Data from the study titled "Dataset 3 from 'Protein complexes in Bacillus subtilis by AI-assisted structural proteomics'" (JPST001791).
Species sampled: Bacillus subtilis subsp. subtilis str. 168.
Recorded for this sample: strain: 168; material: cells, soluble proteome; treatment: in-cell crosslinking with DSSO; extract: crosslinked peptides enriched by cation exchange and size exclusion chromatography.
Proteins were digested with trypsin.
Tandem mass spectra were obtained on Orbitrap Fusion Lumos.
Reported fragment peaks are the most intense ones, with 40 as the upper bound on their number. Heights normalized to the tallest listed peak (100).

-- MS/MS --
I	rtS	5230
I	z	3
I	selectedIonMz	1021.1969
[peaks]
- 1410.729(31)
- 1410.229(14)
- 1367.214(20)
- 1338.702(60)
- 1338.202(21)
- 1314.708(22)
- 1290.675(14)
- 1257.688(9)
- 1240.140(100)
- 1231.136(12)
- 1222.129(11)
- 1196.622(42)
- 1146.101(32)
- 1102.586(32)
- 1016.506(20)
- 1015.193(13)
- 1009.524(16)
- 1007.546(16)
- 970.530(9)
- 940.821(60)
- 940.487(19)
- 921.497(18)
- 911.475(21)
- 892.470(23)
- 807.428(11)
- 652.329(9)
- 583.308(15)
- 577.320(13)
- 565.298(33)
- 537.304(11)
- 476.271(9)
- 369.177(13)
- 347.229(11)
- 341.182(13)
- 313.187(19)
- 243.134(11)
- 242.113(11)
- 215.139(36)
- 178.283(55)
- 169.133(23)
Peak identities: 347.229 = y3+; 476.271 = y4+; 577.320 = y5+; 807.428 = y7+; 1007.546 = y9+; 1257.688 = y11+; 1314.708 = y12+; 970.530 = y18++; 1102.586 = y20++; 1146.101 = y21++; 1196.622 = y22++; 1240.140 = y23++; 1338.202 = y25++; 911.475 = y26+++; 1410.229 = y27++; 940.487 = y27+++; 243.134 = b2+; 583.308 = b6+; 1231.136 = y23-H2O++; 369.177 = b4-H2O+; 565.298 = b6-H2O+; 652.329 = b7-H2O+; 215.139 = a2+; 1015.193 = parent-H2O+++; 242.113 = SGP internal; 341.182 = SGPV internal; 940.821 = y27+++ isotope; 1338.702 = y25++ isotope; 1410.729 = y27++ isotope
Candidates, best first:
#1 ELSGPVSTSYTVEGNLLGHISIMVTELSK	99%
PTMs: none
Precursor error: -0.0 ppm
Bond coverage: 15 of 28
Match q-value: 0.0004
Protein match: 3'-5' exoribonuclease YhaM (yhaM, O07521)
Protein's organism: Bacillus subtilis
Observed mass: 3060.569 Da
Order not shown by the fragments: E1-L2, P5-V6, Y10-T11, V12-L17, H19-I20, S21-I22, M23-V24, L27-K29